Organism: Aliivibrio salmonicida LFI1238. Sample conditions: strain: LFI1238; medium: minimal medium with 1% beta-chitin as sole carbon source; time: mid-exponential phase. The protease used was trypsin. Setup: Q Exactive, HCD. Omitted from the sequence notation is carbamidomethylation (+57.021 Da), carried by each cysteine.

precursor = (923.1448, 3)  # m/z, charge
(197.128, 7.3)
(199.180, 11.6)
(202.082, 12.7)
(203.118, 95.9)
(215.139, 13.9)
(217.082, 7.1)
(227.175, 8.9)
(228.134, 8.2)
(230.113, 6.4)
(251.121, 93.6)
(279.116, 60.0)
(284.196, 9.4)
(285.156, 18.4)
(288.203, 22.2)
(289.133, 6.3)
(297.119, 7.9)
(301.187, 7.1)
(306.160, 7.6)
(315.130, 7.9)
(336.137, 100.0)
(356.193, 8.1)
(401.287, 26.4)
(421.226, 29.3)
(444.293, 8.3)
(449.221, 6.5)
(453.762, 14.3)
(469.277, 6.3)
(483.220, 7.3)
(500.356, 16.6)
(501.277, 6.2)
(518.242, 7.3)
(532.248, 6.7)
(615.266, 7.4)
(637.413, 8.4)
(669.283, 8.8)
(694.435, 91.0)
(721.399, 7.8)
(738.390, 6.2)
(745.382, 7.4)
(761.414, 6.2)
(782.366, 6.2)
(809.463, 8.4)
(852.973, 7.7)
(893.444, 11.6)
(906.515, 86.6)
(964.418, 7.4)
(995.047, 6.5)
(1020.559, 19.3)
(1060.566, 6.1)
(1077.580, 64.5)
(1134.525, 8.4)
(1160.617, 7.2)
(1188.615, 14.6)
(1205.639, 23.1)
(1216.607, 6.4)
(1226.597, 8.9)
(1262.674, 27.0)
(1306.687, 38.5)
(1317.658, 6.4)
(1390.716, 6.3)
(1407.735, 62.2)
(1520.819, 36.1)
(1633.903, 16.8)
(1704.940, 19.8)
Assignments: b3 = 336.137, a2 = 251.121, y6 = 694.435, y8 = 906.515, y10 = 1077.580, y13 = 1407.735, b2 = 279.116, y12 = 1306.687, y14 = 1520.819, a4 = 421.226, y3 = 401.287, y11 = 1205.639, y2 = 288.203, y16 = 1704.940, y9 = 1020.559, internal GIN = 285.156, y15 = 1633.903, y4 = 500.356, y11-NH3 = 1188.615, y8^2+ = 453.762, internal LT = 215.139, internal NS = 202.082, internal LL-CO = 199.180, internal VAL = 284.196, internal LL = 227.175, y5 = 637.413, y7 = 809.463, b11 = 1134.525, internal IN = 228.134, internal GQVA = 356.193, internal EGQ-H2O = 297.119, internal EGQ = 315.130, y16^2+ = 852.973, b9 = 964.418, internal LT-H2O = 197.128, internal SE = 217.082, b4 = 449.221, y19^2+ = 995.047, internal TQ = 230.113, y13-NH3 = 1390.716
Candidate: FMGINSEGQVALLTTQGNPN(deam)GHVILR
Assignment confidence: 0.99
Formula: C120H195N35O38S
Theoretical neutral mass: 2766.4123 Da
Cleavages seen: 20 of 25
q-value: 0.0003
From protein: Phospho-2-dehydro-3-deoxyheptonate aldolase (aroF, B6EGC3)
Protein's organism: Aliivibrio salmonicida
Measured neutral mass: 2766.413 Da